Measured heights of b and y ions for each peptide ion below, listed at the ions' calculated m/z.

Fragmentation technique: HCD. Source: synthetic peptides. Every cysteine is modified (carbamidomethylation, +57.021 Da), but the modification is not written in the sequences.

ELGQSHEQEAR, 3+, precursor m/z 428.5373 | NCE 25
521.239 (100.0) y9++ | 428.699 (85.7) y7++ | 385.183 (16.3) y6++ | 577.781 (12.4) y10++ | 246.156 (12.3) y2 |
632.300 (10.7) y5 | 492.728 (4.8) y8++ | 175.119 (3.9) y1 | 243.134 (3.4) b2 | 769.359 (2.6) y6

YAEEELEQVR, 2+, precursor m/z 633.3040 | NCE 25
1031.500 (100.0) y8 | 235.108 (93.4) b2 | 902.458 (72.0) y7 | 644.373 (61.6) y5 | 531.289 (60.6) y4 |
773.415 (59.9) y6 | 364.150 (34.3) b3 | 1102.537 (33.3) y9 | 402.246 (30.7) y3 | 175.119 (21.9) y1 |
493.193 (17.5) b4 | 274.187 (17.1) y2 | 516.254 (14.4) y8++ | 622.235 (12.4) b5 | 735.320 (7.3) b6 |
551.772 (6.5) y9++ | 864.362 (4.5) b7 | 992.421 (4.3) b8 | 1091.489 (3.8) b9 | 451.733 (1.8) y7++ |
387.211 (1.3) y6++ | 322.690 (1.0) y5++

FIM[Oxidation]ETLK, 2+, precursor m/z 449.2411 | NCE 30
637.323 (100.0) y5 | 750.407 (32.2) y6 | 147.113 (15.0) y1 | 490.287 (12.7) y4 | 261.160 (12.7) b2 |
375.707 (12.2) y6++ | 361.245 (11.6) y3 | 260.197 (7.2) y2 | 408.195 (3.3) b3 | 537.238 (0.5) b4

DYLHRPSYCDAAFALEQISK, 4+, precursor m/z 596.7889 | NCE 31
725.314 (100.0) b12++ | 689.796 (78.5) b11++ | 654.277 (70.2) b10++ | 717.414 (48.4) y6 | 604.330 (43.6) y5 |
788.451 (32.0) y7 | 798.849 (20.9) b13++ | 147.113 (19.7) y1 | 234.145 (16.5) y2 | 685.342 (14.9) b5 |
834.367 (14.5) b14++ | 475.287 (12.0) y4 | 359.211 (9.7) y6++ | 347.229 (9.2) y3 | 935.520 (9.0) y8 |
279.098 (3.8) b2 | 229.119 (2.7) b5+++

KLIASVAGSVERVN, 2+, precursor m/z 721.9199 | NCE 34
831.432 (100.0) y8 | 1088.569 (92.9) y11 | 1017.532 (76.5) y10 | 1201.654 (60.8) y12 | 760.395 (57.3) y7 |
930.500 (40.1) y9 | 133.061 (35.4) y1 | 355.270 (33.4) b3 | 426.307 (27.4) b4 | 242.186 (26.9) b2 |
612.408 (19.2) b6 | 1314.738 (19.0) y13 | 703.373 (17.2) y6 | 388.230 (12.9) y3 | 616.341 (8.4) y5 |
513.340 (7.3) b5 | 517.273 (6.1) y4 | 683.445 (5.7) b7

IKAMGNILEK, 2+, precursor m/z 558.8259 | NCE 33
875.466 (100.0) y8 | 502.284 (42.1) y9++ | 804.428 (23.9) y7 | 673.388 (16.7) y6 | 242.186 (13.6) b2 |
389.239 (13.5) y3 | 147.113 (13.0) y1 | 276.155 (7.7) y2 | 313.223 (6.8) b3 | 1003.560 (6.7) y9 |
728.412 (6.4) b7 | 615.328 (4.5) b6 | 438.236 (2.4) y8++ | 616.366 (2.0) y5 | 970.539 (1.5) b9 |
501.285 (1.2) b5 | 444.264 (0.9) b4 | 402.718 (0.5) y7++

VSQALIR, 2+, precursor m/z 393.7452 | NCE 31
687.415 (100.0) y6 | 472.324 (61.3) y4 | 600.383 (52.8) y5 | 175.119 (30.4) y1 | 401.287 (21.2) y3 |
288.203 (15.7) y2 | 187.108 (12.8) b2 | 315.166 (1.9) b3 | 300.695 (1.1) y5++

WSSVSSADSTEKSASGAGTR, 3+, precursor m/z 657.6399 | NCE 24
849.400 (100.0) y18++ | 756.350 (77.8) y16++ | 892.917 (50.9) y19++ | 805.884 (28.7) y17++ | 712.834 (26.0) y15++ |
274.119 (23.9) b2 | 669.318 (14.8) y14++ | 548.279 (10.1) y6 | 633.800 (8.2) y13++ | 576.286 (6.3) y12++ |
706.348 (5.7) y8 | 361.151 (4.1) b3 | 461.247 (3.8) y5 | 460.219 (3.1) b4 | 619.316 (2.9) y7 |
532.770 (2.0) y11++ | 417.725 (1.9) y9++ | 834.443 (1.9) y9 | 333.188 (1.6) y3 | 404.225 (1.2) y4 |
547.251 (1.1) b5 | 820.347 (1.1) b8

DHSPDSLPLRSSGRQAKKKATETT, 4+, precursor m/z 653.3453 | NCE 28
786.763 (100.0) y22+++ | 757.752 (80.2) y21+++ | 253.093 (63.1) b2 | 340.125 (25.6) b3 | 687.059 (14.7) y19+++ |
120.066 (8.8) y1 | 797.423 (6.9) b22+++ | 221.113 (6.3) y2 | 552.205 (2.6) b5 | 502.587 (2.4) b14+++

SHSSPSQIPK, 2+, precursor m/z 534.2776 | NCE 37
225.098 (100.0) b2 | 244.166 (93.1) y2 | 147.113 (26.2) y1 | 843.457 (18.5) y8 | 711.306 (14.8) b7 |
399.162 (13.4) b4 | 312.130 (11.7) b3 | 669.393 (9.8) y6 | 824.390 (8.3) b8 | 357.250 (7.0) y3 |
756.425 (6.5) y7 | 583.247 (6.2) b6 | 490.762 (3.7) y9++ | 292.127 (1.9) b6++

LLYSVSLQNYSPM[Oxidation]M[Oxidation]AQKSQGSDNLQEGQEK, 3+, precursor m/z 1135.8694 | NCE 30
227.175 (100.0) b2 | 1069.478 (93.0) y19++ | 1112.994 (72.0) y20++ | 1251.547 (64.1) y22++ | 1315.577 (53.1) y23++ |
477.271 (50.2) b4 | 461.235 (41.6) y4 | 1060.491 (40.1) y9 | 590.278 (36.1) y5 | 1372.119 (35.9) y24++ |
945.464 (35.9) y8 | 1194.526 (35.4) y21++ | 576.339 (34.8) b5 | 774.368 (28.7) y14++ | 1419.635 (26.5) y13 |
1204.544 (23.1) y11 | 831.421 (22.7) y7 | 390.239 (20.0) b3 | 663.371 (17.4) b6

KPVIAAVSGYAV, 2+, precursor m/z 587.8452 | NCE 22
529.306 (100.0) b11++ | 189.123 (92.4) y2 | 986.567 (79.7) b10 | 493.787 (62.4) b10++ | 823.504 (31.7) b9 |
1057.604 (30.8) b11 | 679.450 (28.5) b7 | 118.086 (24.6) y1 | 496.240 (16.5) y5 | 438.307 (10.8) b4 |
580.382 (9.1) b6 | 766.482 (8.9) b8 | 509.345 (7.2) b5 | 412.255 (6.7) b9++ | 352.187 (6.6) y3 |
325.223 (5.2) b3 | 595.309 (4.1) y6 | 409.208 (4.1) y4 | 737.383 (2.9) y8 | 666.346 (2.4) y7 |
226.155 (1.3) b2 | 340.229 (1.1) b7++ | 850.467 (1.1) y9 | 383.745 (0.7) b8++

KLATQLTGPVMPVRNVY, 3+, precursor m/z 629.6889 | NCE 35
747.415 (100.0) y6 | 813.483 (25.0) b8 | 374.211 (22.9) y6++ | 878.455 (22.1) y7 | 182.081 (18.4) y1 |
1009.604 (15.3) b10 | 542.330 (7.9) b5 | 650.362 (7.4) y5 | 455.771 (6.0) b9++ | 655.414 (5.6) b6 |
756.461 (5.3) b7 | 551.294 (5.2) y4 | 977.524 (5.0) y8 | 407.245 (3.1) b8++ | 803.958 (2.9) b15++ |
313.223 (2.5) b3 | 439.731 (2.5) y7++ | 1074.576 (2.5) y9 | 1131.598 (2.3) y10 | 1140.645 (1.7) b11 |
537.792 (1.5) y9++ | 242.186 (1.5) b2 | 378.734 (1.3) b7++ | 505.306 (1.2) b10++ | 853.493 (1.2) b16++ |
414.271 (1.1) b4 | 281.150 (0.9) y2 | 271.668 (0.9) b5++ | 910.536 (0.6) b9 | 1232.646 (0.6) y11 |
328.211 (0.5) b6++

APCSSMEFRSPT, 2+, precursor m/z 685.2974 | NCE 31
649.779 (100.0) y11++ | 1041.467 (68.2) y9 | 1201.498 (55.9) y10 | 954.435 (40.0) y8 | 607.320 (27.0) y5 |
867.403 (24.3) y7 | 736.362 (23.0) y6 | 329.128 (22.5) b3 | 169.097 (18.7) b2 | 217.118 (14.9) y2 |
460.251 (11.8) y4 | 601.252 (7.9) y10++ | 416.160 (6.8) b4 | 1066.444 (5.9) b9 | 1153.476 (4.7) b10 |
577.242 (4.5) b10++ | 304.150 (4.4) y3 | 763.275 (3.4) b7 | 503.192 (3.3) b5 | 533.726 (1.4) b9++ |
625.768 (1.3) b11++ | 634.232 (1.1) b6 | 1298.550 (1.1) y11 | 910.343 (1.1) b8